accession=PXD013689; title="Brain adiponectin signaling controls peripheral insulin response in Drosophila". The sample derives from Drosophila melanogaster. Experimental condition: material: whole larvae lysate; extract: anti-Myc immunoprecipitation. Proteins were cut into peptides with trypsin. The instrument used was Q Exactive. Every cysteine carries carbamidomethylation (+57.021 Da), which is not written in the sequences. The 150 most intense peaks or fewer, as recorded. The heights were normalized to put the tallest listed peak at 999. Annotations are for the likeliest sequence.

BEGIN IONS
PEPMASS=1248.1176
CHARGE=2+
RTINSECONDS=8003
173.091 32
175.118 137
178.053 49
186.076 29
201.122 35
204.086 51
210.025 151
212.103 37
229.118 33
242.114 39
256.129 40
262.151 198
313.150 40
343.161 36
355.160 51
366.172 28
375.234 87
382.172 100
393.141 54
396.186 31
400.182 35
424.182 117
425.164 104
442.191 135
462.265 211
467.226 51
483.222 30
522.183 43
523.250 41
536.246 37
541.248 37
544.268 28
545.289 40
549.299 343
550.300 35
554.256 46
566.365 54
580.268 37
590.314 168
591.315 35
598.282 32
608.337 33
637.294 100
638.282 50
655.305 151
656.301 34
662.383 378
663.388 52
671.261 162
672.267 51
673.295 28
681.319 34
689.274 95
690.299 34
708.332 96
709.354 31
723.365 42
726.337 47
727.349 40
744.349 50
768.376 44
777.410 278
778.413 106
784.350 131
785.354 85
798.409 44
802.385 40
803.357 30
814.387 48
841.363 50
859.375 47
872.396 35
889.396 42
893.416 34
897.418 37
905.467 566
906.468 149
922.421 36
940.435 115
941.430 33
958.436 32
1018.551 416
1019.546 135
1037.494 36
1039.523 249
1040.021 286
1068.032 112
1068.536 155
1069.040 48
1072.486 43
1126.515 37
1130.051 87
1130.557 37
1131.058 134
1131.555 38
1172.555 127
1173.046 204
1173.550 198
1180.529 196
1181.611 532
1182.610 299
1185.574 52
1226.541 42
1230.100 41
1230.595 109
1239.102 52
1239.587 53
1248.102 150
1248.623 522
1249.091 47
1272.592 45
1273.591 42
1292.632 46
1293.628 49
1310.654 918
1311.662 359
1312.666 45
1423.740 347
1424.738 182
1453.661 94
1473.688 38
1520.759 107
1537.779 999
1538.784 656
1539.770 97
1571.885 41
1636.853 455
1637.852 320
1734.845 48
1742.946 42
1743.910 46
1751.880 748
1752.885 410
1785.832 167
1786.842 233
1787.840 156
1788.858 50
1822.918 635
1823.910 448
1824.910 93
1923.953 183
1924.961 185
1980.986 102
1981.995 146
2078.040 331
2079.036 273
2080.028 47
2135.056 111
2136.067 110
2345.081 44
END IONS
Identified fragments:
b(2) 173.091
y(1) 175.118
internal LS 201.122
internal GPG 212.103
internal DL 229.118
b(3)-18 242.114
internal TGP 256.129
y(2) 262.151
internal TGPG 313.150
b(4)-18 343.161
y(3) 375.234
b(5)-18 400.182
internal PGTAD 442.191
y(4) 462.265
y(5) 549.299
y(5) isotope 550.300
b(7)-18 554.256
b(8)-18 655.305
y(6) 662.383
y(6) isotope 663.388
b(9)-18 726.337
b(9) 744.349
y(7) 777.410
y(7) isotope 778.413
b(10)-18 841.363
b(10) 859.375
y(8) 905.467
y(8) isotope 906.468
b(11)-18 940.435
b(11) 958.436
y(9) 1018.551
y(9) isotope 1019.546
y(19)^2 1039.523
y(19)^2 isotope 1040.021
y(20)^2 1068.032
y(20)^2 isotope 1068.536
y(20)^2 2nd isotope 1069.040
b(12) 1072.486
y(10) 1181.611
y(10) isotope 1182.610
b(13) 1185.574
precursor-18^2 1239.102
y(11)-18 1292.632
y(11)-17 1293.628
y(11) 1310.654
y(11) isotope 1311.662
y(11) 2nd isotope 1312.666
y(12) 1423.740
y(12) isotope 1424.738
y(13)-17 1520.759
y(13) 1537.779
y(13) isotope 1538.784
y(14) 1636.853
y(14) isotope 1637.852
y(15)-17 1734.845
y(15) 1751.880
y(15) isotope 1752.885
y(16) 1822.918
y(16) isotope 1823.910
y(16) 2nd isotope 1824.910
y(17) 1923.953
y(17) isotope 1924.961
y(18) 1980.986
y(18) isotope 1981.995
y(19) 2078.040
y(19) isotope 2079.036
y(19) 2nd isotope 2080.028
y(20) 2135.056
y(20) isotope 2136.067
Possible identities:
1) ATSTGPGTADVNIEYIQDLSSLSR 99%
Monoisotopic mass: 2494.2187 Da | Precursor error: +0.8 ppm | Matched intensity: 70% | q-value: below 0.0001 | Taxon: Drosophila melanogaster | Neutral mass: 2494.221 Da | Order not shown by the fragments: A1-T2, S3-T4